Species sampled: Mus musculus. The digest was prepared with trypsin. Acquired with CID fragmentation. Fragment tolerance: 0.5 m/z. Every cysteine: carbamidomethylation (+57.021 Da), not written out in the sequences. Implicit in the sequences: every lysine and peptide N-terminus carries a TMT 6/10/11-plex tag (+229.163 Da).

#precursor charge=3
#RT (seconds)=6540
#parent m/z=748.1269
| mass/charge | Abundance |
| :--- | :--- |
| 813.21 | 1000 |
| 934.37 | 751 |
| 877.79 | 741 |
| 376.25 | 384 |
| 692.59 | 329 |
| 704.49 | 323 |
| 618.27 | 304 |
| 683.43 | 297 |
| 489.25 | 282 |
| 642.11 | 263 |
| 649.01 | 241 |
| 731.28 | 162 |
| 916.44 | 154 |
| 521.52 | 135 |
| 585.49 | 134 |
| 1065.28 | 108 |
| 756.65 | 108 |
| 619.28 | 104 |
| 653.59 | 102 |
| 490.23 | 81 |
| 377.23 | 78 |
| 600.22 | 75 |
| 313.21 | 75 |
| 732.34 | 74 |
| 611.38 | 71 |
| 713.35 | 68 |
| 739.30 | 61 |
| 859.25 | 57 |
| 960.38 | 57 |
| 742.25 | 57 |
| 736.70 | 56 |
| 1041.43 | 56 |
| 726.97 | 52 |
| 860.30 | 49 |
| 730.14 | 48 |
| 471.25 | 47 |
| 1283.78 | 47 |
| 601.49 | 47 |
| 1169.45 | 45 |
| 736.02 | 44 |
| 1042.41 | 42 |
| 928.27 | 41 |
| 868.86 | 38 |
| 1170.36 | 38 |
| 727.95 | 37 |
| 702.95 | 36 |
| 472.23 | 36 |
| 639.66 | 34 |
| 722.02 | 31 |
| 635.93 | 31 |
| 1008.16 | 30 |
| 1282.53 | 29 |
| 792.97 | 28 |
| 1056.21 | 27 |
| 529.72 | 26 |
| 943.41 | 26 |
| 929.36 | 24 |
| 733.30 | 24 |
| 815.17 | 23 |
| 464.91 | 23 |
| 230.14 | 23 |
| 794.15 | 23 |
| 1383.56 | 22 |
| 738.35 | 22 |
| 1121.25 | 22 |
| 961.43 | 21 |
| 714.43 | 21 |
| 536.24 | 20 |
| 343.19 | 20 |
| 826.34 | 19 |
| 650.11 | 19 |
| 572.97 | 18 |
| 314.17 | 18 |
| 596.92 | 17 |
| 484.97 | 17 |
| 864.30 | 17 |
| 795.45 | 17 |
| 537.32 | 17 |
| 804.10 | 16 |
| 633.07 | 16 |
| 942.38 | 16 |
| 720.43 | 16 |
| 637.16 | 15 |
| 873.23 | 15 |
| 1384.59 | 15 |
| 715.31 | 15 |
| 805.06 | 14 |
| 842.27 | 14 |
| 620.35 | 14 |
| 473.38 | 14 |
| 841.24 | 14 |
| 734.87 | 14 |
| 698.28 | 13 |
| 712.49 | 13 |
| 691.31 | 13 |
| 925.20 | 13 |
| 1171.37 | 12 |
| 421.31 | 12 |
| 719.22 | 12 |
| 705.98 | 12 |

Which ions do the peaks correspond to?
376.25 (y1 +K) | 489.25 (y2 +L) | 618.27 (y3 +E) | 731.28 (y4 +L) | 960.38 (y6 +TQ) | 1041.43 (b7) | 521.52 (b7^2+) | 642.11 (b9^2+ +QL) | 692.59 (b10^2+ +T) | 756.65 (b11^2+ +Q) | 813.21 (b12^2+ +L) | 877.79 (b13^2+ +E) | 934.37 (b14^2+ +L) | 471.25 (y2-H2O) | 600.22 (y3-H2O) | 713.35 (y4-H2O) | 649.01 (y9-H2O^2+) | 683.43 (b10-H2O^2+) | 585.49 (b8^2+ or b3) | 377.23 (y1 iso1) | 490.23 (y2 iso1) | 619.28 (y3 iso1) | 732.34 (y4 iso1) | 961.43 (y6 iso1) | 1042.41 (b7 iso1)

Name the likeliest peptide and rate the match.
LIETELLQLTQLELK 0.99

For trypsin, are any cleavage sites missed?
No.